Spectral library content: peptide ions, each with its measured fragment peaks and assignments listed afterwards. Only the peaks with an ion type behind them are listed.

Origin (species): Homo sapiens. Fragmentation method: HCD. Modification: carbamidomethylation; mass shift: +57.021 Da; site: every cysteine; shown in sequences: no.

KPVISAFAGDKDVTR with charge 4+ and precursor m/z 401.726
<mz>120.081</mz><i>91</i> immonium F
<mz>169.134</mz><i>4</i> int PV-CO
<mz>175.119</mz><i>11</i> y1
<mz>191.118</mz><i>19</i> int AF-CO
<mz>197.129</mz><i>7</i> int PV
<mz>219.113</mz><i>9</i> int AF
<mz>226.155</mz><i>8</i> b2
<mz>276.166</mz><i>9</i> y2
<mz>301.170</mz><i>6</i> y5-NH3²⁺
<mz>307.213</mz><i>14</i> b3-H2O
<mz>309.682</mz><i>14</i> y5²⁺
<mz>310.213</mz><i>4</i> int PVI
<mz>325.223</mz><i>23</i> b3
<mz>367.196</mz><i>10</i> y6²⁺
<mz>375.235</mz><i>23</i> y3
<mz>386.702</mz><i>5</i> y7-H2O²⁺
<mz>395.706</mz><i>61</i> y7²⁺
<mz>431.225</mz><i>100</i> y8²⁺
<mz>438.308</mz><i>20</i> b4
<mz>490.261</mz><i>40</i> y4
<mz>504.759</mz><i>47</i> y9²⁺
<mz>507.329</mz><i>18</i> b5-H2O
<mz>525.340</mz><i>16</i> b5
<mz>540.278</mz><i>14</i> y10²⁺
<mz>578.366</mz><i>6</i> b6-H2O
<mz>583.794</mz><i>12</i> y11²⁺
<mz>596.377</mz><i>48</i> b6
<mz>618.357</mz><i>18</i> y5
<mz>733.382</mz><i>6</i> y6
<mz>743.446</mz><i>10</i> b7
<mz>790.404</mz><i>22</i> y7
<mz>861.443</mz><i>11</i> y8
Estimated confidence: 99%

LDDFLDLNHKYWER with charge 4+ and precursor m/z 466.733
<mz>136.076</mz><i>16</i> immonium Y
<mz>175.119</mz><i>22</i> y1
<mz>201.123</mz><i>25</i> a2
<mz>203.066</mz><i>18</i> int DD-CO
<mz>229.118</mz><i>18</i> b2
<mz>231.061</mz><i>22</i> int DD
<mz>235.108</mz><i>50</i> int DF-CO
<mz>263.102</mz><i>14</i> int DF
<mz>344.145</mz><i>15</i> b3
<mz>378.130</mz><i>13</i> int DDF
<mz>459.733</mz><i>15</i> y6²⁺
<mz>490.239</mz><i>11</i> y3
<mz>507.594</mz><i>8</i> y11³⁺
<mz>508.245</mz><i>9</i> y7-NH3²⁺
<mz>516.754</mz><i>18</i> y7²⁺
<mz>564.785</mz><i>8</i> y8-NH3²⁺
<mz>573.297</mz><i>31</i> y8²⁺
<mz>622.297</mz><i>19</i> y9-NH3²⁺
<mz>630.809</mz><i>100</i> y9²⁺
<mz>653.304</mz><i>29</i> y4
<mz>678.838</mz><i>14</i> b11-H2O²⁺
<mz>687.353</mz><i>98</i> y10²⁺
<mz>760.884</mz><i>34</i> y11²⁺
<mz>781.398</mz><i>18</i> y5
<mz>918.455</mz><i>8</i> y6
Estimated confidence: 99%

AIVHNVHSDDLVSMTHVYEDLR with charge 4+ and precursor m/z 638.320
<mz>110.072</mz><i>43</i> immonium H
<mz>136.076</mz><i>22</i> immonium Y
<mz>157.133</mz><i>42</i> a2
<mz>175.119</mz><i>13</i> y1
<mz>185.128</mz><i>25</i> b2
<mz>235.144</mz><i>15</i> int VY-CO
<mz>237.134</mz><i>14</i> int VH
<mz>263.139</mz><i>8</i> int VY
<mz>288.203</mz><i>100</i> y2
<mz>351.177</mz><i>10</i> int VHN
<mz>544.759</mz><i>25</i> b10²⁺
<mz>592.288</mz><i>9</i> y20⁴⁺
<mz>601.302</mz><i>13</i> b11²⁺
<mz>625.796</mz><i>10</i> y10²⁺
<mz>685.349</mz><i>9</i> b13-H2O²⁺
<mz>695.336</mz><i>45</i> y5
<mz>756.358</mz><i>15</i> y19³⁺
<mz>794.403</mz><i>28</i> y6
<mz>931.466</mz><i>13</i> y7
<mz>1032.512</mz><i>11</i> y8
<mz>1250.580</mz><i>14</i> y10
Estimated confidence: 90%